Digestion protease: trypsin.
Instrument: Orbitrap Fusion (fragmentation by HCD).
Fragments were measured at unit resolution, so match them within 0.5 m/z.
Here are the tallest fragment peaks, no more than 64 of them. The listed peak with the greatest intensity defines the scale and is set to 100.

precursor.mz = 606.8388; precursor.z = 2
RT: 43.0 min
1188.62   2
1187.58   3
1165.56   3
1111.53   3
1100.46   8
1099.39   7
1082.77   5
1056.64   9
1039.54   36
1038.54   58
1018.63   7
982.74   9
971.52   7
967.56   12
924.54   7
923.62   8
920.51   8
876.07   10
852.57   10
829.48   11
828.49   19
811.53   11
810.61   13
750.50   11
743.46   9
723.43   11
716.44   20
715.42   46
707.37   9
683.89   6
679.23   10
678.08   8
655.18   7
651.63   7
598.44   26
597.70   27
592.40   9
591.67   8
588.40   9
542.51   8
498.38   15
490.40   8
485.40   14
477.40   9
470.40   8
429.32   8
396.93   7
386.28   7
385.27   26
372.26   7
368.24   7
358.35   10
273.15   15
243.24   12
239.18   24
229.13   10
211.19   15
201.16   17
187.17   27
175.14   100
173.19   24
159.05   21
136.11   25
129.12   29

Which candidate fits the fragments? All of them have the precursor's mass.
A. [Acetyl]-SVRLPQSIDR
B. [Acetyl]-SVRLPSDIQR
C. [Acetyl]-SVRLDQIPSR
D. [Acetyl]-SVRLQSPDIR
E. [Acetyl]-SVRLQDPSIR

Answer: A

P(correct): 99%
Peak annotations: 175.14 y1, 201.16 a2, 211.19 b2-18, 229.13 b2, 273.15 y2-17, 358.35 y6(2+), 368.24 b3-17, 385.27 b3, 470.40 a4, 490.40 y4, 498.38 b4, 542.51 y9(2+), 597.70 precursor-18(2+), 715.42 y6, 716.44 y6 13C, 723.43 b6, 828.49 y7, 829.48 y7 13C, 923.62 b8, 967.56 y8-17, 1038.54 b9, 1039.54 b9 13C